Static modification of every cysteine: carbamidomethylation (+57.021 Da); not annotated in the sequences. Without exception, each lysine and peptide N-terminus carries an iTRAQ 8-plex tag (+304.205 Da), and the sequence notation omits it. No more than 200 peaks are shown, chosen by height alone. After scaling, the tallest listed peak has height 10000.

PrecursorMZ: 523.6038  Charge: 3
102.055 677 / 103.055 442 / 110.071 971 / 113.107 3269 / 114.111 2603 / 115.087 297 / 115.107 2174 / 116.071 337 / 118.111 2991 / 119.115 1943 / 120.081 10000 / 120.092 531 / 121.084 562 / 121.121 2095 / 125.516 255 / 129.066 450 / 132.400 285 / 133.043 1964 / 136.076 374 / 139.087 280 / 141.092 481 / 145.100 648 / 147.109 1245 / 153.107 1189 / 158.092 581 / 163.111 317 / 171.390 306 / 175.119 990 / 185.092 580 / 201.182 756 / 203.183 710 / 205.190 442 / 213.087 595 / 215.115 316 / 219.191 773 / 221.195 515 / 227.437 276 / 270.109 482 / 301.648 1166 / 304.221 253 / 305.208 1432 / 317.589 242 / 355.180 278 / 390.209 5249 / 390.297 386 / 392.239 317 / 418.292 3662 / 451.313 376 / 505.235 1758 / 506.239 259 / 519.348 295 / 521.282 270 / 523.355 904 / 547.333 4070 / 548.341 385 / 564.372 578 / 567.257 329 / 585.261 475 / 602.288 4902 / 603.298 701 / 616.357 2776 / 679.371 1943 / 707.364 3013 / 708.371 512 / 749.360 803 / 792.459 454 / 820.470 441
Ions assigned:
imm(E)	102.055
reporter ion	113.107
reporter ion	114.111
reporter ion	115.107
reporter ion	118.111
reporter ion	119.115
reporter ion	121.121
imm(C(cam))	133.043
y1-NH3	158.092
y1	175.119
int(PD-CO)	185.092
int(PD)	213.087
y2-NH3	215.115
int(PDG)	270.109
y6(2+)	301.648
y4	390.209
a1	390.297
b1	418.292
y5	505.235
y5+i	506.239
a2	519.348
b2	547.333
b2+i	548.341
y10-H2O(2+)	567.257
y6-NH3	585.261
y6	602.288
a3	679.371
b3	707.364
b3+i	708.371
y7	749.360
a4	792.459
b4	820.470
Sequences that fit:
  LECIFPDGTGR	99%
Chemical formula: C61[13C]7H109N18[15N]O21S | Calculated monoisotopic mass: 1567.7971 Da | Mass error: -4.8 ppm | Bond coverage: 8 of 10 | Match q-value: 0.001 | From protein: Nidogen-2 (NID2, A0A452F5Y3) | Protein positions: 1229-1239 | Species: Capra hircus

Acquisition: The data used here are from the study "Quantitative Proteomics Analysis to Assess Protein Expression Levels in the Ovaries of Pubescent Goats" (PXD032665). Organism: Capra hircus. Conditions of this sample: strain: Anhui white goat; material: ovary; itraq mix: prepubertal and pubertal ovaries. Proteins were cut into peptides with trypsin. Data acquired on Q Exactive HF.